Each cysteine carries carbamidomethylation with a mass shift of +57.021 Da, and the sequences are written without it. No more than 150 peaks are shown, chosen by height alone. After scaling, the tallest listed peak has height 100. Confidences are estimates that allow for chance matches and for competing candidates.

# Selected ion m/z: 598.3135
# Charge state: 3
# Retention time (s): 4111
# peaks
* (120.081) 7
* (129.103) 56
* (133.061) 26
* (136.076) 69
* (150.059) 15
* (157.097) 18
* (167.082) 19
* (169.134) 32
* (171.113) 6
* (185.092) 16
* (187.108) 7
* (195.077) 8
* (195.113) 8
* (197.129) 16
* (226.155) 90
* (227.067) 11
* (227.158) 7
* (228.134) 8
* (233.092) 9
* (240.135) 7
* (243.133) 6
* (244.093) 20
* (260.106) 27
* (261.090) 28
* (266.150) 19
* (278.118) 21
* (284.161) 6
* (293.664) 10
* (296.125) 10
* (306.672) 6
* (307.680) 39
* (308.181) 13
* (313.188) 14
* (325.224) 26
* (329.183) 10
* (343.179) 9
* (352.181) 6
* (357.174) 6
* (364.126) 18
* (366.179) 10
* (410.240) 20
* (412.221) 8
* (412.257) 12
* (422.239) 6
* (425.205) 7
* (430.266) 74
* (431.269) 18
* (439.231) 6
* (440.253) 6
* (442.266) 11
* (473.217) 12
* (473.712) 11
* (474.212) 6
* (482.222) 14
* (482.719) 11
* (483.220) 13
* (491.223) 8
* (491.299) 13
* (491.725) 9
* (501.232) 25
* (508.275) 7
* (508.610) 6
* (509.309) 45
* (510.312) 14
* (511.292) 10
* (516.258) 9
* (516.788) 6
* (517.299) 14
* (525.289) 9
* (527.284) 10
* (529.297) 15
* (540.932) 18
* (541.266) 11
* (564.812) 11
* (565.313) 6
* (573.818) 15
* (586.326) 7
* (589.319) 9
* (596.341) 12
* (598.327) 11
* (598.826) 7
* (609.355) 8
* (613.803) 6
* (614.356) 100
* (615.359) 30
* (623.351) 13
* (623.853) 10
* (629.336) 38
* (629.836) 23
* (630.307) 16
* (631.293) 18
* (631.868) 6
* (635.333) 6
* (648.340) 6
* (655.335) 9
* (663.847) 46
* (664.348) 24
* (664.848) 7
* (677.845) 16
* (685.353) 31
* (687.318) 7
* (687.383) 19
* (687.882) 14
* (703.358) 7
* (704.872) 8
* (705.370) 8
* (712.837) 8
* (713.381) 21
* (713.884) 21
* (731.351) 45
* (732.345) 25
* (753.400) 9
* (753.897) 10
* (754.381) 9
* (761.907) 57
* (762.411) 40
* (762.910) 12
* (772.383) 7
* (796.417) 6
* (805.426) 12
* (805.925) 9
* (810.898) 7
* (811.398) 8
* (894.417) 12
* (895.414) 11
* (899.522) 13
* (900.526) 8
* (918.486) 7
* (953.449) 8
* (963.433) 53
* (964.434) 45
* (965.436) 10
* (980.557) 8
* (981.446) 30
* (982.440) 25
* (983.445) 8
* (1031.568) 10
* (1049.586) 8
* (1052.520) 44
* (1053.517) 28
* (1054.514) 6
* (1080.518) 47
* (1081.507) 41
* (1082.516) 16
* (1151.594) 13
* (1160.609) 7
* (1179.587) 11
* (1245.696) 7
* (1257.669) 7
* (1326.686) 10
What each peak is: y4+ (430.266), y5+ (517.299), y6+ (614.356), y6++ (307.680), y9+ (899.522), y13++ (704.872), b4+ (516.258), b5+ (630.307), b6+ (731.351), b6++ (366.179), b7+ (894.417), b8+ (981.446), b8++ (491.223), b9+ (1080.518), b10+ (1179.587), y2-H2O+ (187.108), y4-H2O+ (412.257), y6-H2O+ (596.341), b6-H2O++ (357.174), b8-H2O+ (963.433), b8-H2O++ (482.222), a6+ (703.358), a8+ (953.449), a9+ (1052.520), a10+ (1151.594), int VPS-H2O (266.150), int VPS (284.161), int SPK (313.188), int PKV (325.224), int PSPK (410.240), int PSPKV (509.309), Imm-Y (136.076), y6++ isotope (308.181), y4+ isotope (431.269), b8++ isotope (491.725), int PSPKV isotope (510.312), y6+ isotope (615.359), y13++ isotope (705.370), b7+ isotope (895.414), y9+ isotope (900.526), b8-H2O+ isotope (964.434), b8-H2O+ 2nd isotope (965.436), a9+ isotope (1053.517), a9+ 2nd isotope (1054.514)
Top candidate: DRIMNTYSVVPSPKVS
Match probability: 99%
Not ruled out: none
PTMs: none | Monoisotopic mass: 1791.9189 Da | Precursor mass error: -0.1 ppm | Share of listed intensity explained: 40% | Backbone bonds with an ion: 10 of 15 | Residues whose order the peaks leave open: D1-I3, P13-S16

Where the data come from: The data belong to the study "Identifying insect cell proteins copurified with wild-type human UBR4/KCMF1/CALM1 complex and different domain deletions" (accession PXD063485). The sample under study is from Trichoplusia ni. Sample details: strain: High Five cells; material: purified recombinant human UBR4/KCMF1/CALM1 complex with copurified insect proteins; extract: HisTrap affinity and size-exclusion purification. The sample was digested using Asp-N. Spectra were acquired by HCD fragmentation; the instrument was Orbitrap Exploris 480.